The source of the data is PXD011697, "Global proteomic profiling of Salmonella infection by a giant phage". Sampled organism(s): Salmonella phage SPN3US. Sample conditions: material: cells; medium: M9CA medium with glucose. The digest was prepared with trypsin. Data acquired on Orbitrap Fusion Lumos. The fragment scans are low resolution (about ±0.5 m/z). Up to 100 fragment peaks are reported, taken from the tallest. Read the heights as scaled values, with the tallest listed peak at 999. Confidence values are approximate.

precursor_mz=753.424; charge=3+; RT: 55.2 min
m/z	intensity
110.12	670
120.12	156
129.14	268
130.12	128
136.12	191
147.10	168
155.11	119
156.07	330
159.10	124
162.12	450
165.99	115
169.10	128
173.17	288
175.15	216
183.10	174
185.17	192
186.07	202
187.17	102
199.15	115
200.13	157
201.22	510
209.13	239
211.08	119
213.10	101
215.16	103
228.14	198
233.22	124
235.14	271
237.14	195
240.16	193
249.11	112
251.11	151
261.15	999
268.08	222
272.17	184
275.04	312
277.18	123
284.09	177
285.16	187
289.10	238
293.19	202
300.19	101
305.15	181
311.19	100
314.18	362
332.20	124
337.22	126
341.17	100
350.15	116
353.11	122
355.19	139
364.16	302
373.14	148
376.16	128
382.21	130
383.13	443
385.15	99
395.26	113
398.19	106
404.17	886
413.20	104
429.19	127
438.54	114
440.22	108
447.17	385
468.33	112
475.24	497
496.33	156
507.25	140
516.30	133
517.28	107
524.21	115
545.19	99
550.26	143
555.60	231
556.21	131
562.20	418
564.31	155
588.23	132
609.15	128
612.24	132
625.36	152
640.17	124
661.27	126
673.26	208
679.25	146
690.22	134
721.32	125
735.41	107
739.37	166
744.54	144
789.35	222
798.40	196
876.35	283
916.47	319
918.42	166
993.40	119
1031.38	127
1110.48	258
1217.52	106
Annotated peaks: imm H at 110.12, a2 at 173.17, y1 at 175.15, b2-H2O at 183.10, b2 at 201.22, b3 at 314.18, b6^2 at 332.20, y11^3 at 447.17, b5 at 564.31, y10^2 at 612.24, y5 at 625.36, y6 at 739.37, y14^2 at 798.40, y7 at 876.35, y16^2 at 916.47, y9 at 1110.48
Proposed peptide: TVLIHVLGSDIPHHNHTVLR
Match probability: 99%
PTMs: none
Molecular formula: C101H164N32O27
Matched intensity: 22%
Backbone bonds with an ion: 12 of 19
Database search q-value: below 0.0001
Neutral mass: 2257.250 Da